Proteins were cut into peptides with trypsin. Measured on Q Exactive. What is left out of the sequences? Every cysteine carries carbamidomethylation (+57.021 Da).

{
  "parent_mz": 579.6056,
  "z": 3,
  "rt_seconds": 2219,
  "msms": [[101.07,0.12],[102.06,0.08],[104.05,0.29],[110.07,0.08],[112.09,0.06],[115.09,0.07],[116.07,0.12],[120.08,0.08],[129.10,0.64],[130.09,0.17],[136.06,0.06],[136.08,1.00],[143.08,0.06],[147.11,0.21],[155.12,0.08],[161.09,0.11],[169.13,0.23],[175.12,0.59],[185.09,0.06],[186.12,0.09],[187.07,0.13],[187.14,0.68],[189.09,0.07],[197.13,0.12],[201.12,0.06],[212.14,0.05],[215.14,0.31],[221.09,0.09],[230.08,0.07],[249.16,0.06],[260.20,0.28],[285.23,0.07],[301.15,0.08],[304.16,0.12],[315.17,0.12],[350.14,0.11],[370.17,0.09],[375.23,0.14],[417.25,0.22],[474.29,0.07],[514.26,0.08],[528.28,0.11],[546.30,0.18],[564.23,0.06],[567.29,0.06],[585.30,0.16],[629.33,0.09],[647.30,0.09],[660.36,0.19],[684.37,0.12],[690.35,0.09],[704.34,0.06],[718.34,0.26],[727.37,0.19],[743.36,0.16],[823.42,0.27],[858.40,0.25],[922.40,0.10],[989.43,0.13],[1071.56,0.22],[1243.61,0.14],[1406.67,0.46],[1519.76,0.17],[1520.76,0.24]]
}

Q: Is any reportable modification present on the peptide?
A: Yep: oxidation on M12.

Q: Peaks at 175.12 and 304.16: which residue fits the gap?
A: The gap amounts to 129.04; the matching residue is glutamate (E) at residue mass 129.04.

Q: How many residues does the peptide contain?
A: A total of 16 residues.

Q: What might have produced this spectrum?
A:
* GKDGVGAVMDNM[Oxidation]ELER | 0.90
* GKDGVGAVM[Oxidation]DNMELER | 0.05

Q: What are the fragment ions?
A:
175.12,y1
104.05,Imm-M
858.40,y7-CH4SO
417.25,y3
546.30,y4
585.30,b7
989.43,y8-CH4SO
684.37,b8
304.16,y2
528.28,y4-H2O
922.40,y7
629.33,y5-CH4SO
186.12,b2
514.26,b6
301.15,b3
102.06,Imm-E
567.29,b7-H2O
112.09,Imm-R-NH3

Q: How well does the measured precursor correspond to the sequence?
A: Theory gives m/z 579.6029; the error is then +4.6 ppm.

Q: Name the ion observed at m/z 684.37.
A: m/z 684.37, ion b8, the first 8 residues (GKDGVGAV), charge 1+.

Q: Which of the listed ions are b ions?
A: b2, b3, b6, b7 and b8.